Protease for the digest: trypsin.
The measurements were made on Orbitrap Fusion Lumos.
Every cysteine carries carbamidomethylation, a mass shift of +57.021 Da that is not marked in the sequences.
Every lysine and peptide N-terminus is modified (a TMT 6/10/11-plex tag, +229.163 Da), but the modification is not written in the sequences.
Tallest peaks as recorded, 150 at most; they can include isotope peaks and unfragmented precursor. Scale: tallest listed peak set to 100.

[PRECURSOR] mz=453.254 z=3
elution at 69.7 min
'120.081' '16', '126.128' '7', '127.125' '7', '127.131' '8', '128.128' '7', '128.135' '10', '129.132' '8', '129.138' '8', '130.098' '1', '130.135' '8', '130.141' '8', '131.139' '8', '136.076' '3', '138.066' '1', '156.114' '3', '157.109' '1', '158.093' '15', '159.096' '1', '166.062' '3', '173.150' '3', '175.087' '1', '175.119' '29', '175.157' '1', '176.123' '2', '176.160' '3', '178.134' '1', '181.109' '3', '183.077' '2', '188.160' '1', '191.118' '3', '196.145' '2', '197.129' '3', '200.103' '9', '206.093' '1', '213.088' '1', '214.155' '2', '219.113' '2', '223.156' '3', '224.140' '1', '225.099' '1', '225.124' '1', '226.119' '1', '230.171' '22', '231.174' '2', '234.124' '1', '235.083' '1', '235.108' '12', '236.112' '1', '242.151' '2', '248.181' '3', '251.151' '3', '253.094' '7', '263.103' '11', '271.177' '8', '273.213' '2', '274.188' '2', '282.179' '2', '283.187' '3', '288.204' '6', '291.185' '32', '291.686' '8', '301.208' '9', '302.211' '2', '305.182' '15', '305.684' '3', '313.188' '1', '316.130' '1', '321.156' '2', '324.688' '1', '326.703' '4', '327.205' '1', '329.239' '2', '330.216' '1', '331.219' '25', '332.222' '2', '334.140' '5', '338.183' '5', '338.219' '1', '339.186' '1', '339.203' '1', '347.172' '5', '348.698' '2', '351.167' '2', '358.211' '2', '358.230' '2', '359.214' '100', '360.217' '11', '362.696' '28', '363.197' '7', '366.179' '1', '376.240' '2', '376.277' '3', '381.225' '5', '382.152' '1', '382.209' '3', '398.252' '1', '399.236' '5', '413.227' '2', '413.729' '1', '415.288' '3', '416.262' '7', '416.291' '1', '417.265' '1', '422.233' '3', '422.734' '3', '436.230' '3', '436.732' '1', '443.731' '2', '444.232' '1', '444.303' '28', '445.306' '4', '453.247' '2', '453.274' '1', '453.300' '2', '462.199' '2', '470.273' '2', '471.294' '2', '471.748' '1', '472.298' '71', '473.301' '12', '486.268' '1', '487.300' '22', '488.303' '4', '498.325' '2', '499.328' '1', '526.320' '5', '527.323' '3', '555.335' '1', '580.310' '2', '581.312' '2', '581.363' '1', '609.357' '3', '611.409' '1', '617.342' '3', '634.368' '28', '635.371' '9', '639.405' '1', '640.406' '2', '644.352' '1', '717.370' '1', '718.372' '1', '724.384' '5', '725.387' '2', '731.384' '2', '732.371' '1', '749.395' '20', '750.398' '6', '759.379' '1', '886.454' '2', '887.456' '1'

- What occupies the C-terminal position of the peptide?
  Arginine (R)

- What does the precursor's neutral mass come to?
  In daltons, 1356.740, from (m/z − 1.00728) × 3.

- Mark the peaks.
  - y1+ +R, 175.119
- y2+ +L, 288.204
- y3+ +Q, 416.262
- y4+ +A, 487.300
- y5+ +F, 634.368
- y6+ +D, 749.395
- y7+ +H, 886.454
- y7++, 443.731
- b1+ +E, 359.214
- b2+ +I, 472.298
- b3+ +H, 609.357
- b3++, 305.182
- b4+ +D, 724.384
- b4++, 362.696
- b5++ +F, 436.230
- b6++ +A, 471.748
- y1-H2O+, 157.109
- y1-NH3+, 158.093
- y2-NH3+, 271.177
- y3-H2O+, 398.252
- y3-NH3+, 399.236
- y4-NH3+, 470.273
- y5-NH3+, 617.342
- y6-H2O+, 731.384
- y6-NH3+, 732.371
- a1+, 331.219
- a2+, 444.303
- a3+, 581.363
- int. FA-CO, 191.118
- int. AQ, 200.103
- int. QL-CO, 214.155
- int. FA, 219.113
- int. IH-CO, 223.156
- int. HD-CO, 225.099
- int. DF-CO, 235.108
- int. QL, 242.151
- int. IH, 251.151
- int. HD, 253.094
- int. DF, 263.103
- int. AQL, 313.188
- int. DFA, 334.140
- int. FAQ, 347.172
- int. IHD, 366.179
- int. DFAQ, 462.199
- F immonium, 120.081
- whole tag, 230.171
- reporter ion, 126.128
- reporter ion, 127.125
- reporter ion, 127.131
- reporter ion, 128.128
- reporter ion, 128.135
- reporter ion, 129.132
- reporter ion, 129.138
- reporter ion, 130.135
- reporter ion, 130.141
- reporter ion, 131.139
- y1-NH3+ iso1, 159.096
- y1+ iso1, 176.123
- whole tag iso1, 231.174
- int. DF-CO iso1, 236.112
- b3++ iso1, 305.684
- a1+ iso1, 332.222
- b1+ iso1, 360.217
- b4++ iso1, 363.197
- y3+ iso1, 417.265
- b5++ iso1, 436.732
- y7++ iso1, 444.232
- a2+ iso1, 445.306
- b2+ iso1, 473.301
- y4+ iso1, 488.303
- y5+ iso1, 635.371
- b4+ iso1, 725.387
- y6+ iso1, 750.398
- y7+ iso1, 887.456

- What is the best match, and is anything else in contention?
  EIHDFAQLR
Confidence: very high